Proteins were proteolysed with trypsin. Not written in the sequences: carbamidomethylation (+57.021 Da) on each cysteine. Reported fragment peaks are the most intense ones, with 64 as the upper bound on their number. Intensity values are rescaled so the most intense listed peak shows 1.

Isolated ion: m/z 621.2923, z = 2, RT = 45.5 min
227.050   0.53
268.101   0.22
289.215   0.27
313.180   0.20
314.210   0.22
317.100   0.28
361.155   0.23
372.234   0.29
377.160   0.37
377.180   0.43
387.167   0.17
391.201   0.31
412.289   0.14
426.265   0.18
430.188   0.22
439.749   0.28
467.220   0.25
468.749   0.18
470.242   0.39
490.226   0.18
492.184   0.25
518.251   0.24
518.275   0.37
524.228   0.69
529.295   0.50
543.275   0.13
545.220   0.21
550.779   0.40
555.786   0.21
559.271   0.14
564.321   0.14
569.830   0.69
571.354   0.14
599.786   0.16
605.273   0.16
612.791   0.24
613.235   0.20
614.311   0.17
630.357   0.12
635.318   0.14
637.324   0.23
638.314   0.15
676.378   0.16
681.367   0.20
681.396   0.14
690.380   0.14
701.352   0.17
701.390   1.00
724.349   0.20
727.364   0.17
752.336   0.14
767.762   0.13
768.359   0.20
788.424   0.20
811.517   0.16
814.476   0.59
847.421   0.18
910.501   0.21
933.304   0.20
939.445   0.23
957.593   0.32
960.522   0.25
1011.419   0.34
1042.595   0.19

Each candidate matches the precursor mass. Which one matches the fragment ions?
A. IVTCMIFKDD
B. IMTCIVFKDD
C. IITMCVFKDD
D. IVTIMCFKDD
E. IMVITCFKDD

IVTCMIFKDD, labeled A. Per candidate, the matched b and y ions number 6 for A, 2 for B, 2 for C, 3 for D and 2 for E.

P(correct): 0.98
Matched peaks: 314.210 b3; 377.160 y3; 524.228 y4; 605.273 b5; 612.791 parent-NH3++; 637.324 y5; 768.359 y6; 847.421 b7-H2O; 1011.419 y8-H2O